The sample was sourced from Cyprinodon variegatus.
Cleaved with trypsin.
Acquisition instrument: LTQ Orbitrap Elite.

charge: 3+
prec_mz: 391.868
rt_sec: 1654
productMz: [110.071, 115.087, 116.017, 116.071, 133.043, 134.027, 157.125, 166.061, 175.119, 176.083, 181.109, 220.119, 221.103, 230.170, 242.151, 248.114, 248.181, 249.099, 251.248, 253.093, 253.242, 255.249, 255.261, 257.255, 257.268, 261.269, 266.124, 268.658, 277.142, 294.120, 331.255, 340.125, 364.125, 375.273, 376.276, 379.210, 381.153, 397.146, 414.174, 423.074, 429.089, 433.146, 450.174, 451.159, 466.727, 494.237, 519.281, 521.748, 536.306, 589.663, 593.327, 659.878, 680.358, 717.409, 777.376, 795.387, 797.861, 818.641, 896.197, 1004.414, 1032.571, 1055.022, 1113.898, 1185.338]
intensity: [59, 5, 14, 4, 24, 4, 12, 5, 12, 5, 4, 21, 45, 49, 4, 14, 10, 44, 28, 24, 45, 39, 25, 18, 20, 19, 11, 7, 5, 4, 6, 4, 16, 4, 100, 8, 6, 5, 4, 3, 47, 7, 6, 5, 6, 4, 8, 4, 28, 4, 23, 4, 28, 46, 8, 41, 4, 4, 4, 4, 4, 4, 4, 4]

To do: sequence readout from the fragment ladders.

The precursor at m/z 391.868, charge 3+, has a neutral mass of 1172.582 Da.

Stepping through the y ions from the C-terminus, beginning from water plus a proton (19.018):
y1 376.276: +357.258 = K(+229.16)
y2 536.306: +160.030 = C(+57.02)
y3 593.327: +57.021 = G
y4 680.358: +87.031 = S
y5 795.387: +115.029 = D
Gap from the last y ion to MH+: 378.20 = a gap (residues unknown)

Stepping through the b ions from the N-terminus, beginning from a proton (1.007):
b2 242.151: +241.144 = a gap (could be L/I + Q, in either order)
b3 379.210: +137.059 = H
b4 494.237: +115.027 = D

These steps get as far as <241.144>HDSGC[+57.0215]K[+229.1629], leaving the gaps open.

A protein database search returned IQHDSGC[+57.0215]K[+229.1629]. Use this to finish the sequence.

IQ weighs 241.143, for the gap of 241.144.
Whole peptide: calculated 1172.581 Da, measured 1172.582.

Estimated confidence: firm, 99%
Matched peaks: 376.28 y1, 110.07 immonium H, 230.17 tag ion, 795.39 y5, 536.31 y2, 680.36 y4, 133.04 immonium C(cam), 593.33 y3, 519.28 y2-NH3, 379.21 b3, 777.38 y5-H2O, 268.66 y2++, 381.15 internal QHD, 466.73 y6++, 397.15 internal HDSG, 521.75 y7-H2O++, 340.13 internal HDS, 494.24 b4, 242.15 b2